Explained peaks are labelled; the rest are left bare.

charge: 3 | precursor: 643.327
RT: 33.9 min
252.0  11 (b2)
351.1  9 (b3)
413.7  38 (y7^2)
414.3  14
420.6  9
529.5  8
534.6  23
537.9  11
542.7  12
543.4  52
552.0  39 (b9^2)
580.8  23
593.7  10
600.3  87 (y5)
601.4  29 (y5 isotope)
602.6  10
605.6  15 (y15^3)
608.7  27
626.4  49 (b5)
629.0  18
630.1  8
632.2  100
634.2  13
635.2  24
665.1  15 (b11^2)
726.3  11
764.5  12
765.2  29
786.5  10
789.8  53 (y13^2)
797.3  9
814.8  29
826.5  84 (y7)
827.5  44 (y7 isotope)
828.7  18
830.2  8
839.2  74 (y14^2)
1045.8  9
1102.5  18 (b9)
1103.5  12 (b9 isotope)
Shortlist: {"NHVFKPDYTPEPSQIR": "more likely than not"}
Neutral mass: 1926.959 Da

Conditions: Sampled organism(s): Drosophila melanogaster. Sample conditions: material: embryo nuclear extract; time: 12 to 24 h embryos; treatment: bait Jarid2; genotype: BioTAP-tagged transgenic line; method: BioTAP-XL affinity purification. Proteins were digested with trypsin. The fragments were produced by CID. The fragment scans are low resolution (about ±0.5 m/z).